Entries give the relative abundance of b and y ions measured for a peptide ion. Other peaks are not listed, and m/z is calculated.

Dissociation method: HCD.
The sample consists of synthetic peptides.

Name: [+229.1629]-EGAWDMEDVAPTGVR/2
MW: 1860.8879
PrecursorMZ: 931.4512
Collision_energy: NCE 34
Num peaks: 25
175.119 33 y1
274.187 3 y2
359.213 42 b1
416.234 20 b2
432.257 2 y4
487.271 41 b3
529.309 26 y5
600.346 18 y6
673.351 16 b4
699.415 100 y7
788.378 71 b5
814.442 19 y8
919.418 10 b6
943.484 7 y9
1048.461 10 b7
1074.525 52 y10
1163.488 62 b8
1189.552 15 y11
1262.556 16 b9
1333.593 25 b10
1375.631 12 y12
1446.668 4 y13
1503.690 16 y14
1588.715 1 b13
1687.783 4 b14

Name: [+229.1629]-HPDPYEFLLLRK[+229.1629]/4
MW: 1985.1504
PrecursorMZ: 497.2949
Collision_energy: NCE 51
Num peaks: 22
184.118 13 b1 2+
232.645 2 b2 2+
290.158 30 b3 2+
323.234 2 y3 2+
338.684 1 b4 2+
340.237 7 y6 3+
367.229 100 b1
376.276 22 y1
379.776 2 y4 2+
436.318 2 y5 2+
464.282 1 b2
509.852 5 y6 2+
532.377 1 y2
574.374 4 y7 2+
579.309 21 b3
645.461 2 y3
655.905 3 y8 2+
704.432 1 y9 2+
758.545 2 y4
871.629 1 y5
1018.697 2 y6
1147.740 1 y7

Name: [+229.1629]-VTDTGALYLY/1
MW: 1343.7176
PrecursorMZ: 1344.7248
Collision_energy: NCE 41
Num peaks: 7
329.239 56 b1
430.286 20 b2
545.313 100 b3
646.361 32 b4
703.382 90 b5
774.419 61 b6
887.504 13 b7

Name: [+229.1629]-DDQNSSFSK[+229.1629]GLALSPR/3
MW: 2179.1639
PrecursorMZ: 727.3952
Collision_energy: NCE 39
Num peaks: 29
175.119 78 y1
272.172 78 y2
345.197 44 b1
359.204 22 y3
460.224 100 b2
472.288 14 y4
543.325 19 y5
579.364 5 y9 2+
588.283 34 b3
656.409 10 y6
696.414 11 y11 2+
702.326 28 b4
713.430 31 y7
734.378 10 b9 2+
739.930 6 y12 2+
762.888 34 b10 2+
789.358 18 b5
819.430 19 b11 2+
854.949 18 b12 2+
860.981 10 y14 2+
876.390 14 b6
911.491 7 b13 2+
918.494 9 y15 2+
1003.533 13 b15 2+
1023.458 12 b7
1110.490 13 b8
1157.720 6 y9
1304.789 6 y10
1478.853 6 y12

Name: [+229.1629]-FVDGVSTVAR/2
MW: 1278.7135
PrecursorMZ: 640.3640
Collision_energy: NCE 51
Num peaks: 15
175.119 100 y1
246.156 20 y2
345.224 7 y3
377.239 62 b1
446.272 4 y4
476.307 23 b2
533.304 4 y5
591.334 65 b3
632.373 1 y6
648.355 71 b4
689.394 21 y7
747.424 14 b5
804.421 2 y8
834.456 5 b6
903.489 1 y9

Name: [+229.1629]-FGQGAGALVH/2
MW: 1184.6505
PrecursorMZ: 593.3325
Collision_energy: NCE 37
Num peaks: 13
156.077 100 y1
255.145 15 y2
368.229 2 y3
377.239 6 b1
434.260 4 b2
562.319 8 b3
619.340 14 b4
690.377 11 b5
747.399 45 b6
809.426 1 y9
818.436 91 b7
931.520 50 b8
1030.588 14 b9

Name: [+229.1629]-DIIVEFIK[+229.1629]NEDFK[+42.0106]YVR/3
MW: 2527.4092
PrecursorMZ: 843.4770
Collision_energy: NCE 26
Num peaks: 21
175.119 16 y1
345.197 10 b1
458.281 9 b2
571.365 6 b3
670.434 6 b4
708.947 15 b8 2+
735.401 11 y9 2+
754.425 52 y5
765.968 8 b9 2+
799.476 11 b5
830.490 17 b10 2+
865.477 17 y11 2+
869.452 7 y6
888.003 100 b11 2+
929.999 6 y12 2+
979.533 8 y13 2+
1036.075 7 y14 2+
1046.590 10 b13 2+
1092.617 8 y15 2+
1128.122 8 b14 2+
1177.656 12 b15 2+

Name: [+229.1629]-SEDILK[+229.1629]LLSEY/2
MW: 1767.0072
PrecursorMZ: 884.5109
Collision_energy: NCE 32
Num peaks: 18
317.202 5 b1
446.245 9 b2
561.272 51 b3
572.853 42 b6 2+
629.395 68 b7 2+
674.356 14 b4
685.937 100 b8 2+
729.453 48 b9 2+
787.440 16 b5
793.974 87 b10 2+
981.582 18 y6
1094.666 14 y7
1144.698 5 b6
1207.750 34 y8
1257.782 4 b7
1322.777 10 y9
1370.866 3 b8
1451.819 8 y10

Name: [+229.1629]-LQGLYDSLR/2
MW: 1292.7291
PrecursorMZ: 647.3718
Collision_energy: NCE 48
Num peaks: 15
175.119 100 y1
288.203 10 y2
343.254 41 b1
375.235 99 y3
471.313 30 b2
490.262 7 y4
528.334 59 b3
641.418 35 b4
653.325 3 y5
766.409 2 y6
804.482 6 b5
823.431 6 y7
919.509 20 b6
951.489 4 y8
1006.541 2 b7

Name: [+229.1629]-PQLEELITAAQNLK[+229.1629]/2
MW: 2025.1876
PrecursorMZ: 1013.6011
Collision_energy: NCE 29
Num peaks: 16
376.276 80 y1
455.282 20 b2
568.366 20 b3
603.403 20 y3
697.408 60 b4
731.461 40 y4
802.498 60 y5
826.451 40 b5
873.536 40 y6
939.535 80 b6
974.583 80 y7
1052.619 100 b7
1087.667 20 y8
1200.751 20 y9
1329.794 20 y10
1458.837 20 y11